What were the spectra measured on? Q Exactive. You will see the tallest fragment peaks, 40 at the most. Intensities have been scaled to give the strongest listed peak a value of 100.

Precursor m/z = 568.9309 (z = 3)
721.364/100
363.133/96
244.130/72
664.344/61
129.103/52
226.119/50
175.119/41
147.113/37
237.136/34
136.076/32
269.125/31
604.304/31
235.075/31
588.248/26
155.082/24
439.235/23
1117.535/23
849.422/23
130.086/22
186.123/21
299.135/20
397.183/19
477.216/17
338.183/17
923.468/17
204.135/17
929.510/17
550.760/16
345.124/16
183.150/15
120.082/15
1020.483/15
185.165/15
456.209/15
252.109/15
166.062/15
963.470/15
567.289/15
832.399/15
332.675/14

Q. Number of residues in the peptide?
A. 15 residues in total.

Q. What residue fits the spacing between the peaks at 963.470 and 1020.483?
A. Gap: 57.013 | Match: glycine (G) | Residue mass: 57.021

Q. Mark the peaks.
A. 175.119 y1 +R; 338.183 y2 +Y; 439.235 y3 +T; 567.289 y4 +Q; 664.344 y5 +P; 332.675 y5++; 721.364 y6 +G; 849.422 y7 +Q; 963.470 y8 +N; 1020.483 y9 +G; 1117.535 y10 +P; 235.075 b2 +M[+15.9949]S; 363.133 b3 +Q; 588.248 b5 +PQ; 832.399 y7-NH3; 550.760 y10-NH3++; 299.135 b3-CH4SO; 345.124 b3-H2O; 155.082 PG internal; 226.119 QP internal; 269.125 PGN internal; 397.183 QPGN internal; 136.076 imm. Y

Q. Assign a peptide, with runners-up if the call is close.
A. M[+15.9949]SQPQPGNQGPQTYR
Confidence: almost certain
Alternative assignments: n/a

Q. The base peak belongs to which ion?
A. The annotation at m/z 721.364 is y6, which stands for the last 6 residues (GPQTYR), charge 1+.